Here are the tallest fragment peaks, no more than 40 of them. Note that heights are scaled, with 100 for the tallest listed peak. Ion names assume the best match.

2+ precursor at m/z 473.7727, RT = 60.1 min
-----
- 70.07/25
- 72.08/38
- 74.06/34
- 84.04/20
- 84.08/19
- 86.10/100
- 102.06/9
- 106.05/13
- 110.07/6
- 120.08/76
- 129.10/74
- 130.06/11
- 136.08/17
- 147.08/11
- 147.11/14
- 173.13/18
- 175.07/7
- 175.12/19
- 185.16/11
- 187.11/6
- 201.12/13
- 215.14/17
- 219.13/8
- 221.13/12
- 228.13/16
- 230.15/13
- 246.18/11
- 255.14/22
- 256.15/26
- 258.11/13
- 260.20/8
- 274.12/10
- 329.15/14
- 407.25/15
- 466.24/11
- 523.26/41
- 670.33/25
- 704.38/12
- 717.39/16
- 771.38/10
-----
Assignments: y1+ +S (106.05) | y2+ +L (219.13) | y6+ (717.39) | b2+ +TK (230.15) | y2-H2O+ (201.12) | a1+ (74.06) | imm(P) (70.07) | imm(K-NH3) (84.08) | imm(L/I) (86.10)
ID: TKKPWSLS
Probability: 0.45

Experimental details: Origin (species): Arabidopsis thaliana. Peptides were produced with trypsin as the protease. MS/MS acquired on Q Exactive Plus.